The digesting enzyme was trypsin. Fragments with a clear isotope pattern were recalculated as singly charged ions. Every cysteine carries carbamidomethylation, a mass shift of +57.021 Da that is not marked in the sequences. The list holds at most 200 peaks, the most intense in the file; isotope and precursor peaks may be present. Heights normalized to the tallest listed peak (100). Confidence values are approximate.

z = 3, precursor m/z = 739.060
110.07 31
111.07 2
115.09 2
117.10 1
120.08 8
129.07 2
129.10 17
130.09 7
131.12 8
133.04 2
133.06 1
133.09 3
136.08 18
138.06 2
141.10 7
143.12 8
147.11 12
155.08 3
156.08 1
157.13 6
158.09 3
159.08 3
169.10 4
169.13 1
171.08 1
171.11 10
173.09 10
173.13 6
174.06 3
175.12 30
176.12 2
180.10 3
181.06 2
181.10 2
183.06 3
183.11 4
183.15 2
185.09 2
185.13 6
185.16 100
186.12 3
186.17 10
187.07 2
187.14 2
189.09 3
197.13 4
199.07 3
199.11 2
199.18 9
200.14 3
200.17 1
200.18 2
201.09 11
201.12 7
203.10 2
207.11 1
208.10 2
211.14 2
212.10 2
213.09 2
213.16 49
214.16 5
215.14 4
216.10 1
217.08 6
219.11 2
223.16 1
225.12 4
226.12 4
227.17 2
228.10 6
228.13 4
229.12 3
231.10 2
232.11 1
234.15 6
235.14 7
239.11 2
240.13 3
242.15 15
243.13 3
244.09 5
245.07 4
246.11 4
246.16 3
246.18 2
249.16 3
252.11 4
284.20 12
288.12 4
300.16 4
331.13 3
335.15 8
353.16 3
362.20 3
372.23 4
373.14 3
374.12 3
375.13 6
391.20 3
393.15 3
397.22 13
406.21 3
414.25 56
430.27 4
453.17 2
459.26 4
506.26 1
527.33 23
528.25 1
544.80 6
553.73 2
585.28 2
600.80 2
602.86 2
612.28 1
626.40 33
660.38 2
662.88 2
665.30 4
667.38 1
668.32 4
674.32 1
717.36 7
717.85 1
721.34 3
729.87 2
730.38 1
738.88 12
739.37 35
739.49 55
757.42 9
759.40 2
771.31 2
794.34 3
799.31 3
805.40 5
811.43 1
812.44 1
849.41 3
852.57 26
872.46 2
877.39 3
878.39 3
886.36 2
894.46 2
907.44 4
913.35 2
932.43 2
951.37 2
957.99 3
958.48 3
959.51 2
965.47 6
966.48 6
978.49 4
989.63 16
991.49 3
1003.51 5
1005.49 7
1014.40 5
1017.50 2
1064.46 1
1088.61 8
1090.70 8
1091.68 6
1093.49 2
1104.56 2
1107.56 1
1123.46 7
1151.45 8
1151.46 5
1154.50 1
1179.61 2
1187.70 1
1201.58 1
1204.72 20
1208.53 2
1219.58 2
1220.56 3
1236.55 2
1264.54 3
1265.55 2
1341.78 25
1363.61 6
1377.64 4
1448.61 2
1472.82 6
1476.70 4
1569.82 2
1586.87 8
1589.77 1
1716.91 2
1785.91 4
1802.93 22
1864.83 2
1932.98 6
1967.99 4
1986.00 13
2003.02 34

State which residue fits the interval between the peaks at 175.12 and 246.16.
Observed difference: 71.04. Matching residue: alanine (A). Residue mass: 71.04.

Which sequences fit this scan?
LVAESENMHNTHIIVIPAAR 99%

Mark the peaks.
110.07 = imm H; 111.07 = imm H 13C; 141.10 = PA-CO internal; 143.12 = VA-CO internal; 158.09 = y1-NH3; 169.10 = PA internal; 171.11 = VA internal; 173.09 = AE-CO internal; 175.12 = y1; 176.12 = y1 13C; 183.15 = IP-CO internal; 185.16 = a2; 186.17 = a2 13C; 189.09 = ES-CO internal; 199.07 = ES-H2O internal; 199.18 = II-CO internal; 200.18 = II-CO internal 13C; 201.09 = AE internal; 211.14 = IP internal; 213.16 = b2; 214.16 = b2 13C; 216.10 = NT internal; 217.08 = ES internal; 227.17 = II internal; 239.11 = TH internal; 240.13 = PAA internal; 244.09 = EN internal; 246.16 = y2; 252.11 = HN internal; 284.20 = b3; 288.12 = AES internal; 300.16 = VAE internal; 331.13 = SEN internal; 335.15 = HNT-H2O internal; 353.16 = HNT internal; 375.13 = ENM internal; 397.22 = y4-NH3; 414.25 = y4; 527.33 = y5; 602.86 = y11++; 626.40 = y6; 662.88 = y12-NH3++; 852.57 = y8; 957.99 = y17-NH3++; 989.63 = y9; 1187.70 = y11-NH3; 1204.72 = y11; 1208.53 = b11-H2O; 1341.78 = y12; 1363.61 = b12; 1472.82 = y13; 1476.70 = b13; 1569.82 = y14-NH3; 1586.87 = y14; 1589.77 = b14; 1785.91 = y16-NH3; 1802.93 = y16; 1986.00 = y18-NH3; 2003.02 = y18

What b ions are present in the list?
b2, b3, b12, b13 and b14.